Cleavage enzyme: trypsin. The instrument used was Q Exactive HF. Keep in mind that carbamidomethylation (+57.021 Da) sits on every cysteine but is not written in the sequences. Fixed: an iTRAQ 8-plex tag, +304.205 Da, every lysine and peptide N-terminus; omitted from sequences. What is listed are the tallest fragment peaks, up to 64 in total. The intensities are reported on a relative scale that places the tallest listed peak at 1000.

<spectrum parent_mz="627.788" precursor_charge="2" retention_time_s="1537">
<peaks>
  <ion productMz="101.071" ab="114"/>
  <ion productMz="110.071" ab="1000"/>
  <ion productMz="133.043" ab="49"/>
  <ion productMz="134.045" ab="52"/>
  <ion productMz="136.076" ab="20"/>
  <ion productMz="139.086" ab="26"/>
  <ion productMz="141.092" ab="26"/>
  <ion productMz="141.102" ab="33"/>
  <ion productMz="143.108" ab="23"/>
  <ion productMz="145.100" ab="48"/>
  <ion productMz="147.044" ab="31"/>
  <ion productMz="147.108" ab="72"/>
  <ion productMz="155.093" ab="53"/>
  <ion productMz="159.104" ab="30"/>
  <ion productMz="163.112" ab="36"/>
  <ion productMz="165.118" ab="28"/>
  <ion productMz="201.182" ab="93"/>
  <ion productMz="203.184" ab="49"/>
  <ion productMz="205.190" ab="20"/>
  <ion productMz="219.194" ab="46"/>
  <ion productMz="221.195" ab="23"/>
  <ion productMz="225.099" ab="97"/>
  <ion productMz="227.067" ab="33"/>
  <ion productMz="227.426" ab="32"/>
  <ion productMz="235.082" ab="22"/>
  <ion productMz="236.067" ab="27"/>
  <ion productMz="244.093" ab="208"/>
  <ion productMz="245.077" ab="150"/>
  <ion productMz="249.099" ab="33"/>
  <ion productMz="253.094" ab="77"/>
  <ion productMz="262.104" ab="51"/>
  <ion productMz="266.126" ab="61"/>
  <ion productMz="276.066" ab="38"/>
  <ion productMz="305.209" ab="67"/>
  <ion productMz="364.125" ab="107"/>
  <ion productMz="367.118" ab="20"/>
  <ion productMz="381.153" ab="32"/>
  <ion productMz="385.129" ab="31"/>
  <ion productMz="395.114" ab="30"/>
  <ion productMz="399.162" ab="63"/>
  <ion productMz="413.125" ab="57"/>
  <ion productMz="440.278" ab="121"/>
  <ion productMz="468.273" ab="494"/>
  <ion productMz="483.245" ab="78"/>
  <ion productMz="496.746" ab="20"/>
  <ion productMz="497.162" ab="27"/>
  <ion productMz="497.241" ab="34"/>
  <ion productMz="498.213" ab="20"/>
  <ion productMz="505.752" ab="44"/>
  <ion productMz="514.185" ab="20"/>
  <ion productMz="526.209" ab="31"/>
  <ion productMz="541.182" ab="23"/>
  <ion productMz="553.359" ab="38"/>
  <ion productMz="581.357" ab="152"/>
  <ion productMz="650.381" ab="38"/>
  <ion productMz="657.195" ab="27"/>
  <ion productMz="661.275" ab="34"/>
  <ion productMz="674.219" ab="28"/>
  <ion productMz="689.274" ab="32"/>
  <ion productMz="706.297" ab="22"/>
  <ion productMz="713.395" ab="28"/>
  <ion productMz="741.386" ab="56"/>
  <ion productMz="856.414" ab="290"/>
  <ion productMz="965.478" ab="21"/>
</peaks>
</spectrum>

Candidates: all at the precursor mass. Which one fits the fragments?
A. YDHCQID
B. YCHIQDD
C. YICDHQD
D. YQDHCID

The answer is C, YICDHQD. Count the b and y ions that match: 2 for A, 2 for B, 10 for C and 2 for D.

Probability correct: 0.99
Matched peaks: 110.07 = imm(H); 468.27 = b1; 856.41 = b4; 244.09 = y2-H2O; 581.36 = b2; 245.08 = y2-NH3; 440.28 = a1; 101.07 = imm(Q); 225.10 = int DH-CO; 253.09 = int DH; 305.21 = intact tag; 399.16 = y3; 266.13 = int HQ; 413.13 = int CDH; 741.39 = b3; 134.05 = y1; 262.10 = y2; 133.04 = imm(C(cam)); 276.07 = int CD; 553.36 = a2; 497.24 = b5++; 381.15 = y3-H2O; 526.21 = int ICDH; 674.22 = y5; 713.40 = a3; 657.20 = y5-NH3; 497.16 = y4-NH3; 541.18 = int CDHQ; 514.19 = y4; 136.08 = imm(Y)